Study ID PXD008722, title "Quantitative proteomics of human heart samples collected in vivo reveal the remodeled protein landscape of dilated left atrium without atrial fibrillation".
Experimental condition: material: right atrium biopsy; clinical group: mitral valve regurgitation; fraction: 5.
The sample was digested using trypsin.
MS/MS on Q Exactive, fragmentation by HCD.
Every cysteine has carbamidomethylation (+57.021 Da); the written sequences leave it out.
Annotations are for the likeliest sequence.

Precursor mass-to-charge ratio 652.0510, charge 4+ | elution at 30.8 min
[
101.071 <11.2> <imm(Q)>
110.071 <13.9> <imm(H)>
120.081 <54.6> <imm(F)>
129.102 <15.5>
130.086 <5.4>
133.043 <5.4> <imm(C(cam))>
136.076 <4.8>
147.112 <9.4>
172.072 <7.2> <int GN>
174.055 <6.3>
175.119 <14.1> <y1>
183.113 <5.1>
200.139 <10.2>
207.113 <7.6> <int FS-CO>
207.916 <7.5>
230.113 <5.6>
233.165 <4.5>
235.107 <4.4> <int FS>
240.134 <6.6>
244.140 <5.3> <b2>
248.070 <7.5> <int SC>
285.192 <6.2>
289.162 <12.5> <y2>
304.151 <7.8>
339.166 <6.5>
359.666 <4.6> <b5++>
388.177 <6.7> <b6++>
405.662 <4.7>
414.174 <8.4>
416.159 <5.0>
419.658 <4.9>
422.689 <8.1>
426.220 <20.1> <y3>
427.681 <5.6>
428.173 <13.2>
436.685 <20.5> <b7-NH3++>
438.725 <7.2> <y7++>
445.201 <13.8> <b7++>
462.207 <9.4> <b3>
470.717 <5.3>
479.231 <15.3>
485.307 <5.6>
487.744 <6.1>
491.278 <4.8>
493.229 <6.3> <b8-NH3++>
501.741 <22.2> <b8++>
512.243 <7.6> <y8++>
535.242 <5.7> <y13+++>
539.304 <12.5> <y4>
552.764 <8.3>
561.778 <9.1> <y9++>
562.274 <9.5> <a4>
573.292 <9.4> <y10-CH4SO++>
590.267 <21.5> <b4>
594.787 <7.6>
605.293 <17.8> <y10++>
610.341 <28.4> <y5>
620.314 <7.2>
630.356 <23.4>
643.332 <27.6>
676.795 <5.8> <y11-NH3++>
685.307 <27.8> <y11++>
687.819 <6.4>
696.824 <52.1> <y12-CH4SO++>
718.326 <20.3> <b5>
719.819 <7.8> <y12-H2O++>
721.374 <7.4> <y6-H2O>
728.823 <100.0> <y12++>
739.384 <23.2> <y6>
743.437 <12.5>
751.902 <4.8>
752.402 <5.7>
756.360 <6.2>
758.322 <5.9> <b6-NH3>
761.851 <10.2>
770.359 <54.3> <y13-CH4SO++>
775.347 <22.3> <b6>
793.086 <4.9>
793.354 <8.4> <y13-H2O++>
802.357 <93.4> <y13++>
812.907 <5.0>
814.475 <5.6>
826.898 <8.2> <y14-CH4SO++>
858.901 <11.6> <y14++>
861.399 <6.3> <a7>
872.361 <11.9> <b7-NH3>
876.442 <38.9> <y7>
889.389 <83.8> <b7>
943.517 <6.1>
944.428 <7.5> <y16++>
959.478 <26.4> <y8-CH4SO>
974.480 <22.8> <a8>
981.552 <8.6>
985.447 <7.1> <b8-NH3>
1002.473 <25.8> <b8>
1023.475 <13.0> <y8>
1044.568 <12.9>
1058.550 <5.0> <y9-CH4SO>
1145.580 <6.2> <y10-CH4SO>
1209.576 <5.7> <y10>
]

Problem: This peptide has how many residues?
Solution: Number of residues: 21.

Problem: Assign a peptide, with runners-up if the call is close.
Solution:
- SRW(diox)QQGNIFSCSVM(ox)HEALHNR, probability 0.90

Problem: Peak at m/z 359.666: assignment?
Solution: At m/z 359.666 the ion is b5++, which denotes the first 5 residues (SRWQQ), charge 2+.

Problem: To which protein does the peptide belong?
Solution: Immunoglobulin heavy constant gamma 3 (IGHG3, P01860), residues 345 to 365.

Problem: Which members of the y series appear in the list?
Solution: y1, y2, y3, y4, y5, y6, y7, y8, y9, y10, y11, y12, y13, y14 and y16.